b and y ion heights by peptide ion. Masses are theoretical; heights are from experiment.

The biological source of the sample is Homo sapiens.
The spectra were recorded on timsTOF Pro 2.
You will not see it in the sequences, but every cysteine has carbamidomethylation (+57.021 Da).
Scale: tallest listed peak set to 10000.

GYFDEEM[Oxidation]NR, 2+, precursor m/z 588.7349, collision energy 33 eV
289.162 (9009) y2 | 368.160 (5493) b3 | 436.197 (7119) y3 | 483.187 (4055) b4 | 565.240 (9639) y4 | 694.282 (8467) y5 |
741.273 (1802) b6 | 809.309 (10000) y6 | 956.378 (6577) y7

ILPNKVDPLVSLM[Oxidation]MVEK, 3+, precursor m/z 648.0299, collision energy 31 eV
227.175 (10000) b2 | 427.212 (8164) y7²⁺ | 439.261 (8901) b8²⁺ | 581.814 (8989) y10²⁺ | 653.300 (6147) y5 | 752.909 (6787) y13²⁺ |
853.416 (4954) y7 | 858.457 (5962) y15²⁺ | 877.514 (2477) b8 | 914.999 (5322) y16²⁺ | 952.484 (5781) y8 | 990.598 (3579) b9 |
1162.621 (2935) y10

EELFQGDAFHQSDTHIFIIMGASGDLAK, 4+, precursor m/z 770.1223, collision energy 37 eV
259.092 (2404) b2 | 331.234 (950) y3 | 372.177 (1492) b3 | 425.210 (1996) y9²⁺ | 503.282 (2927) y5 | 519.245 (1783) b4 |
590.314 (2249) y6 | 611.829 (2054) y12²⁺ | 647.304 (1337) b5 | 651.791 (1279) b11²⁺ | 661.352 (1628) y7 | 668.371 (1976) y13²⁺ |
718.373 (10000) y8 | 736.900 (814) y14²⁺ | 787.424 (2732) y15²⁺ | 803.344 (194) b14²⁺ | 819.352 (1163) b7 | 849.413 (3237) y9 |
871.874 (3528) b15²⁺ | 888.453 (2229) y17²⁺ | 928.416 (1221) b16²⁺ | 952.483 (1531) y18²⁺ | 962.498 (5503) y10 | 1001.950 (1609) b17²⁺ |
1037.457 (543) b9 | 1058.492 (3237) b18²⁺ | 1075.582 (2771) y11 | 1115.034 (1764) b19²⁺ | 1187.578 (1105) y22²⁺ | 1209.065 (523) b21²⁺ |
1216.089 (756) y23²⁺ | 1222.650 (1066) y12 | 1280.118 (1202) y24²⁺ | 1335.734 (911) y13 | 1573.841 (1202) y15 | 1605.682 (872) b14

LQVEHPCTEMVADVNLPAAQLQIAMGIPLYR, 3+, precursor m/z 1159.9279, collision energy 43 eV
548.319 (5728) y4 | 607.320 (6602) b5 | 661.403 (8643) y5 | 718.425 (5728) y6 | 821.461 (9517) y15²⁺ | 849.465 (7959) y7 |
862.393 (9419) b15²⁺ | 878.003 (8252) y16²⁺ | 918.935 (10000) b16²⁺ | 920.502 (4563) y8 | 1002.979 (5825) b18²⁺ | 1033.586 (4465) y9 |
1094.494 (1068) b9 | 1102.527 (6504) b20²⁺ | 1159.069 (7573) b21²⁺ | 1223.099 (8643) b22²⁺ | 1274.729 (5630) y11 | 1279.641 (8350) b23²⁺ |
1315.159 (5728) b24²⁺ | 1324.602 (874) b11 | 1380.680 (5342) b25²⁺ | 1395.640 (6602) b12 | 1402.787 (3398) y12 | 1409.190 (8154) b26²⁺ |
1465.732 (6895) b27²⁺ | 1609.735 (4077) b14 | 1641.915 (9224) y15

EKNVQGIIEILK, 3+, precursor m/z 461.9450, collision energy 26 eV
372.188 (6274) b3 | 373.281 (10000) y3 | 471.256 (5293) b4 | 502.324 (5981) y4 | 615.408 (7256) y5 | 627.893 (8530) y11²⁺ |
656.336 (8823) b6 | 728.492 (5195) y6 | 769.420 (8433) b7 | 785.513 (8335) y7

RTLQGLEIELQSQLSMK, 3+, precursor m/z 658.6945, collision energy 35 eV
278.153 (3228) y2 | 335.206 (2478) b6²⁺ | 365.185 (2710) y3 | 371.240 (1959) b3 | 399.727 (3748) b7²⁺ | 411.213 (2537) y7²⁺ |
456.269 (3457) b8²⁺ | 467.755 (2854) y8²⁺ | 478.269 (5332) y4 | 499.299 (2766) b4 | 520.790 (2075) b9²⁺ | 532.276 (4524) y9²⁺ |
556.320 (8359) b5 | 577.332 (1499) b10²⁺ | 606.328 (2277) y5 | 641.362 (3083) b11²⁺ | 669.404 (9741) b6 | 693.360 (8618) y6 |
798.447 (9395) b7 | 802.422 (1844) y14²⁺ | 805.449 (3486) b14²⁺ | 821.419 (10000) y7 | 911.531 (8818) b8 | 934.503 (5391) y8 |
1040.573 (5591) b9 | 1063.545 (6602) y9 | 1153.658 (1326) b10 | 1176.629 (519) y10 | 1305.672 (2450) y11 | 1368.748 (1931) b12

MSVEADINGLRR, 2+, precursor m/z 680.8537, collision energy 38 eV
219.080 (7407) b2 | 444.304 (8857) y3 | 447.191 (3013) b4 | 501.326 (3374) y4 | 518.228 (3013) b5 | 615.369 (3494) y5 |
633.255 (8135) b6 | 728.453 (10000) y6 | 843.480 (3916) y7 | 860.382 (4216) b8 | 914.517 (5303) y8 | 1043.559 (3193) y9 |
1142.628 (4700) y10 | 1186.589 (2771) b11

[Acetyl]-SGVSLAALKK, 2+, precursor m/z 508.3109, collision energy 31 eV
275.208 (1483) y2 | 373.172 (1528) b4 | 388.292 (1709) y3 | 459.329 (1498) y4 | 530.366 (9150) y5 | 557.293 (1104) b6 |
628.330 (1119) b7 | 643.450 (2678) y6 | 730.482 (10000) y7 | 741.414 (862) b8 | 869.509 (1165) b9

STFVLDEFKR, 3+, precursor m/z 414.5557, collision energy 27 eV
303.214 (3674) y2 | 347.680 (4817) y5²⁺ | 404.222 (4695) y6²⁺ | 450.282 (3713) y3 | 453.756 (3633) y7²⁺ | 527.290 (3999) y8²⁺ |
579.325 (4570) y4 | 694.352 (3960) y5 | 807.436 (10000) y6 | 906.504 (3633) y7

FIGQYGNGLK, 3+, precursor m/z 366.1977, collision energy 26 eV
390.206 (8462) y7²⁺ | 475.259 (4675) y9²⁺ | 488.283 (5620) y5 | 609.303 (3433) b5 | 666.325 (10000) b6 | 779.405 (6924) y7

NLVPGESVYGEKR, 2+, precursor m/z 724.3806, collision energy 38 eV
228.134 (9316) b2 | 327.203 (9204) b3 | 489.278 (3523) y4 | 652.341 (10000) y5 | 838.442 (4319) y7 | 967.484 (5000) y8 |
1024.506 (5342) y9 | 1121.559 (10000) y10 | 1220.627 (7271) y11

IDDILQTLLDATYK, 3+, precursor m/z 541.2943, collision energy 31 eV
229.118 (10000) b2 | 344.145 (5557) b3 | 412.232 (8149) y7²⁺ | 482.261 (4075) y4 | 597.288 (8740) y5 | 710.372 (4297) y6 |
823.456 (5928) y7 | 924.504 (2148) y8